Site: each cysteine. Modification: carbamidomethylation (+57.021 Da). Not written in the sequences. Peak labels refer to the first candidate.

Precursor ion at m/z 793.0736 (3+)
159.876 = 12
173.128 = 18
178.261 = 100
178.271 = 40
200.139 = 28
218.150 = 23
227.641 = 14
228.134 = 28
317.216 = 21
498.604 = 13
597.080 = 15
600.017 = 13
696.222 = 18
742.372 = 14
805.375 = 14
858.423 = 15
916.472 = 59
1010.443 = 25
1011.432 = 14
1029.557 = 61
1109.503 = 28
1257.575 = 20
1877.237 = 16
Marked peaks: 218.15: y2, 317.22: y3, 916.47: y8, 1029.56: y9, 228.13: b2, 742.37: b7, 200.14: a2
ID: NLSNAEICSVFLLDQNELVAK [fairly high, 90%]
Chemical formula: C103H169N27O35S
Calculated monoisotopic mass: 2376.1995 Da
Backbone bonds with an ion: 6 of 20
Source protein: Phosphodiesterase (PDE2A, A0A2I3MVC2)
Residues: 424-444
Precursor neutral mass: 2376.199 Da

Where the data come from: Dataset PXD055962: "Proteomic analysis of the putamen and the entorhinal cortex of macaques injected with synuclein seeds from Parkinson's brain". The sample: organism: Papio (baboon). Digestion of the proteins employed trypsin. MS2 spectra: HCD, acquired on Orbitrap Fusion Lumos.